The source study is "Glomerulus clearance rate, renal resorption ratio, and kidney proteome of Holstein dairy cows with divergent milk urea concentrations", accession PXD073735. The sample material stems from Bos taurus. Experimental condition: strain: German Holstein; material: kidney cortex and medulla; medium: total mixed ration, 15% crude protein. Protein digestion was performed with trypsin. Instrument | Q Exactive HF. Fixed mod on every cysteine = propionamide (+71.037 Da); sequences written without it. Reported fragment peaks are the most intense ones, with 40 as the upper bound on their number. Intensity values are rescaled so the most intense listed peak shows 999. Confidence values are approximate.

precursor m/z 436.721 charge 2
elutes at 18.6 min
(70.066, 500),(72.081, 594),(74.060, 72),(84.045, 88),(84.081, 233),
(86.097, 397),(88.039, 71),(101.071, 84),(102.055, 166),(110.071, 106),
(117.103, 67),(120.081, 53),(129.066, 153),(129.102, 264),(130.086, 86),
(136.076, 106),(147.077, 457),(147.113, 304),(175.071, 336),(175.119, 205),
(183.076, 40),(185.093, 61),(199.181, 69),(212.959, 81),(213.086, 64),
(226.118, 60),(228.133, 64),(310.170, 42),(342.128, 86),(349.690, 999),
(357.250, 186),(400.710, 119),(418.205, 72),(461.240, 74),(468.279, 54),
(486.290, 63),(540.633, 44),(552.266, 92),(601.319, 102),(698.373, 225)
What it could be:
#1 SSPDEPLK: high
Calculated mass: 871.4287 Da | Intensity explained: 70% | Bond coverage: 5 of 7 | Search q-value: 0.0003 | Protein match: Harmonin (USH1C, Q3MHQ0)
Fragment ions: 70.066 (immonium P), 84.045 (immonium E-H2O), 84.081 (immonium K-NH3), 86.097 (immonium L/I), 88.039 (immonium D), 102.055 (immonium E), 129.102 (y1-H2O+), 130.086 (y1-NH3+), 147.077 (a2+), 147.113 (y1+), 175.071 (b2+), 185.093 (internal SP), 213.086 (internal PD), 342.128 (internal PDE), 349.690 (y6++), 357.250 (y3+), 468.279 (y4-H2O+), 486.290 (y4+), 552.266 (internal PDEPL), 601.319 (y5+), 698.373 (y6+)